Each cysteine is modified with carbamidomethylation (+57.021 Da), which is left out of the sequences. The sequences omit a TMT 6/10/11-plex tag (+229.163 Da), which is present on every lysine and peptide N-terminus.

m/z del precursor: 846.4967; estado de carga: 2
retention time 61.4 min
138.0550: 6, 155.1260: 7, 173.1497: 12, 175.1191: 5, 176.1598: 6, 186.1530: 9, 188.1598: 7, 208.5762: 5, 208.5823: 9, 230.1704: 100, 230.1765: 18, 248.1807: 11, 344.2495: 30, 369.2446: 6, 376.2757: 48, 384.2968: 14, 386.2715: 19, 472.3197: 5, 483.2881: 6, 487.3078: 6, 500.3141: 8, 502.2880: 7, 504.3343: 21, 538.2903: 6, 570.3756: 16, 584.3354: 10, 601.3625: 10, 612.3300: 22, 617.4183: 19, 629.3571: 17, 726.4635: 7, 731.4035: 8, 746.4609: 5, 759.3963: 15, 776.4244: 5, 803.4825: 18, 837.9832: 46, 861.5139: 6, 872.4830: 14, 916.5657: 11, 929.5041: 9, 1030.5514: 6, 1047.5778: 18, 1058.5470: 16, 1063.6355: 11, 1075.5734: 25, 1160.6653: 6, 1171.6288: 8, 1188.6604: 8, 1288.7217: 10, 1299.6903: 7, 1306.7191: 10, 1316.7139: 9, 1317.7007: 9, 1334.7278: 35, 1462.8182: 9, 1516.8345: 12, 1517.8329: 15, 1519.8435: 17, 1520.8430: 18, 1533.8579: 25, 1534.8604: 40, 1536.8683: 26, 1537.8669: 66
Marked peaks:
- y1 +K, 376.2757
- y2 +Q, 504.3343
- y3 +L, 617.4183
- y4 +E, 746.4609
- y5 +G, 803.4825
- y6 +L, 916.5657
- y7 +F, 1063.6355
- y9 +NE, 1306.7191
- b1 +R, 386.2715
- b2 +N, 500.3141
- b3 +E, 629.3571
- b4 +F, 776.4244
- b7 +LGE, 1075.5734
- b7++, 538.2903
- b8 +L, 1188.6604
- b9 +Q, 1316.7139
- y2-NH3, 487.3078
- b2-NH3, 483.2881
- b3-NH3, 612.3300
- b4-NH3, 759.3963
- b5-NH3, 872.4830
- b6-NH3, 929.5041
- b7-NH3, 1058.5470
- b8-NH3, 1171.6288
- b9-NH3, 1299.6903
- a2, 472.3197
- a3, 601.3625
- a7, 1047.5778
- a8, 1160.6653
- a9, 1288.7217
- parent-NH3++, 837.9832
- whole tag, 230.1704
Top candidate: RNEFLGELQK (99%)
Modifications: only the fixed ones
Precursor error: +1.0 ppm
Share of listed intensity explained: 53%
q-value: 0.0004
Neutral mass: 1690.979 Da
Order not shown by the fragments: none

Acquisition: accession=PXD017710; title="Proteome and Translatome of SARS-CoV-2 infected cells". The material is from Homo sapiens. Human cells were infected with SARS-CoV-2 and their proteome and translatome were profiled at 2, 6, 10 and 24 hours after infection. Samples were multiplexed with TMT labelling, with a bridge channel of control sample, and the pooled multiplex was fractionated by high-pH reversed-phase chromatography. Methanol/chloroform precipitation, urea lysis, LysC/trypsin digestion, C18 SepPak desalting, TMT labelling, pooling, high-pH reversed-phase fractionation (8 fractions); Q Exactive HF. Conditions of this sample: run type: fraction series; material: cells; fraction: 5. Proteins were proteolysed with trypsin. Fragment spectra were generated by HCD and measured on Q Exactive HF.